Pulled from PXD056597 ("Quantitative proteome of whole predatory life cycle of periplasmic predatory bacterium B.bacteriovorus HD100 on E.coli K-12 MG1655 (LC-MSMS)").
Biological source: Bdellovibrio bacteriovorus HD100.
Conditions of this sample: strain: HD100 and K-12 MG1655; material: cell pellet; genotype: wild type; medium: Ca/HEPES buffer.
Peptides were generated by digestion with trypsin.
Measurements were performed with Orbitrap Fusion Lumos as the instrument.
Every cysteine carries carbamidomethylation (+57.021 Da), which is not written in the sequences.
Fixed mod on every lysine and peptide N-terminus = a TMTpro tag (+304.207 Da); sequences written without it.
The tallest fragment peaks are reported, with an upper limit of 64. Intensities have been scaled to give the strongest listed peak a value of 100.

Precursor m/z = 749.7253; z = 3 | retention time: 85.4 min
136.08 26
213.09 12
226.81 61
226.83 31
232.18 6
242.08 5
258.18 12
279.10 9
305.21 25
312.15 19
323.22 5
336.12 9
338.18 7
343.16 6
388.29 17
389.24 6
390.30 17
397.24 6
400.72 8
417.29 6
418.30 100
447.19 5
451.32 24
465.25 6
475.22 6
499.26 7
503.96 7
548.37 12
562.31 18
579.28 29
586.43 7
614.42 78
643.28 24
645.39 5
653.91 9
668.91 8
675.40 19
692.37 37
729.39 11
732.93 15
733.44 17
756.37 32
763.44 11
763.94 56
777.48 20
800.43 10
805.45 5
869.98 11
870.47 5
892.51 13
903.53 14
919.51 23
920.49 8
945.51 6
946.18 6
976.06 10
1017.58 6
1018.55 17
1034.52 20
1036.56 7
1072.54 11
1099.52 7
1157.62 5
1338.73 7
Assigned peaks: {"338.18": "y2 +YR", "643.28": "y5 +GM[+15.9949]T", "756.37": "y6 +I", "418.30": "b1 +I", "614.42": "b3 +PV", "777.48": "b4 +Y", "892.51": "b5 +D", "1036.56": "b7 +GS", "579.28": "y5-64", "692.37": "y6-64", "805.45": "y7-64", "1034.52": "y9-64", "1018.55": "b7-18", "390.30": "a1", "586.43": "a3", "336.12": "internal-YDG", "343.16": "internal-LDN", "475.22": "internal-PVYD", "136.08": "immonium Y", "305.21": "tag ion"}
Call: IPVYDGSLDNIIGM[+15.9949]TYR
Conf.: near certain
Theoretical neutral mass: 2246.1578 Da; Error: -1.6 ppm; Intensity explained: 46%; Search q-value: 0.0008; Source protein: Mg2+ and Co2+ transporter (corB, Q6MP82); Protein's organism: Bdellovibrio bacteriovorus; Stretches of unproven order: P2-V3, G6-S7, L8-I11, G13-T15, Y16-R17